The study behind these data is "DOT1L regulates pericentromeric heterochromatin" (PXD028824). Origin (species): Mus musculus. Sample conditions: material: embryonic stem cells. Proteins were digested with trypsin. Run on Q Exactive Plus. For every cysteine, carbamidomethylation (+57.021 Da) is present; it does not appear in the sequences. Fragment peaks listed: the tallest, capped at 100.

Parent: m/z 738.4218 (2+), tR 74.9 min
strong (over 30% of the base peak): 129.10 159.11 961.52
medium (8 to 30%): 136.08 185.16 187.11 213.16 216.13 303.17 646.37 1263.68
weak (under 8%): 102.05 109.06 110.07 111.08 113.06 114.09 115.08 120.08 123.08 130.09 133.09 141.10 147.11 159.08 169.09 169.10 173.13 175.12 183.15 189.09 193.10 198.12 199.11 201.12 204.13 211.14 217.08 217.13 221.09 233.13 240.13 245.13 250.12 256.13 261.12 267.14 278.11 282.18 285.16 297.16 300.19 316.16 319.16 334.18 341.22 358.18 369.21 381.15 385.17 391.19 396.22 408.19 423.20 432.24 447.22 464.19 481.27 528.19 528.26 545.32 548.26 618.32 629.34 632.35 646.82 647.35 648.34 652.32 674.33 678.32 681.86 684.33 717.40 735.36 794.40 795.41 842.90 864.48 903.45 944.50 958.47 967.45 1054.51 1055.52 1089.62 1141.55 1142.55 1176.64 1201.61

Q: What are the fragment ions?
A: y1 +R = 175.12, y5 = 646.37, y6 +A = 717.40, y7 +F = 864.48, y8 +P = 961.52, y8 2+ = 481.27, y9 +K = 1089.62, y9 2+ = 545.32, y10 +S = 1176.64, y11 +S = 1263.68, y11 2+ = 632.35, b2 +IV = 213.16, b3 +S = 300.19, y5-NH3 = 629.34, y8-NH3 = 944.50, b3-H2O = 282.18, b4-H2O = 369.21, a2 = 185.16, int. SSK-H2O = 285.16, int. SSK = 303.17, int. PFA = 316.16, int. APLN = 396.22, imm(F) = 120.08

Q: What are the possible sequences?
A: IVSSKPFAPLNFR
Posterior probability: 0.99
Competing matches: none found

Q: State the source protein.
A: Histone-lysine N-methyltransferase, H3 lysine-79 specific (Dot1l, H9LAN6), residues 266 to 278; number of other genes with the same peptide: 1.

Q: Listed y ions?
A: y1, y5, y6, y7, y8, y9, y10 and y11.

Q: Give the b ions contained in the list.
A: b2 and b3.

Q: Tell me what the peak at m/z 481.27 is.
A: m/z 481.27 = y8 2+; the last 8 residues (PFAPLNFR), charge 2+.